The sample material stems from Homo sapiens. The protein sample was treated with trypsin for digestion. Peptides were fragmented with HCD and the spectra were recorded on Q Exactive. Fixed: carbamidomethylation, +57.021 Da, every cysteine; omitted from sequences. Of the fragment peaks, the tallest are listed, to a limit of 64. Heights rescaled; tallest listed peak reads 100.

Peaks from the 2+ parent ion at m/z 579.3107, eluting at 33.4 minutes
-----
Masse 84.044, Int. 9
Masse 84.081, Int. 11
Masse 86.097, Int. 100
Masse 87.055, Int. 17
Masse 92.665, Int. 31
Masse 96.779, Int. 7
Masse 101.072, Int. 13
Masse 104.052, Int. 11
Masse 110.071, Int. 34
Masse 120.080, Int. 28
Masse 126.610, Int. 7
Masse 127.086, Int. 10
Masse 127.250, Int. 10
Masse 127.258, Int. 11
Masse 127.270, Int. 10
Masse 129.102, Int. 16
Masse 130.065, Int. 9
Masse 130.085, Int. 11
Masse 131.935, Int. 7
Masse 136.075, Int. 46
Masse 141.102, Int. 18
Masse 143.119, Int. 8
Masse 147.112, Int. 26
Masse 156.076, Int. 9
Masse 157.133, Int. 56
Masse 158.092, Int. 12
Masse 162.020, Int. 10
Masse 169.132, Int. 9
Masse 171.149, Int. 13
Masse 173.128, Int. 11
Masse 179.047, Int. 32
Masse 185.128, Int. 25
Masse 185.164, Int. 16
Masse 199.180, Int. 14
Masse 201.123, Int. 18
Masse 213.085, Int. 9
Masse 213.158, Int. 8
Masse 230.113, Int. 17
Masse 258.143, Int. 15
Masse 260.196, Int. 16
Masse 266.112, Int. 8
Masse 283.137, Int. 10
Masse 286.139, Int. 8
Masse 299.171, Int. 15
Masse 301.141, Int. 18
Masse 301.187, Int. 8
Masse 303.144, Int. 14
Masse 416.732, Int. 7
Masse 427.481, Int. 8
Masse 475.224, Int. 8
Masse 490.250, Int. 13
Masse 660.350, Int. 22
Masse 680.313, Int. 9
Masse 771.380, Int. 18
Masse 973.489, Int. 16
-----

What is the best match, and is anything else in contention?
{"ALNAQGLDVEK": "99%"}

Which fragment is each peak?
{"84.044": "imm. E-H2O", "84.081": "imm. K-NH3", "86.097": "imm. L/I", "87.055": "imm. N", "101.072": "imm. Q", "129.102": "y1-H2O", "130.085": "y1-NH3", "147.112": "y1", "157.133": "a2", "185.128": "b2", "258.143": "y2-H2O", "286.139": "internal GLD", "299.171": "b3", "490.250": "y4", "660.350": "y6", "771.380": "y7-NH3", "973.489": "y9"}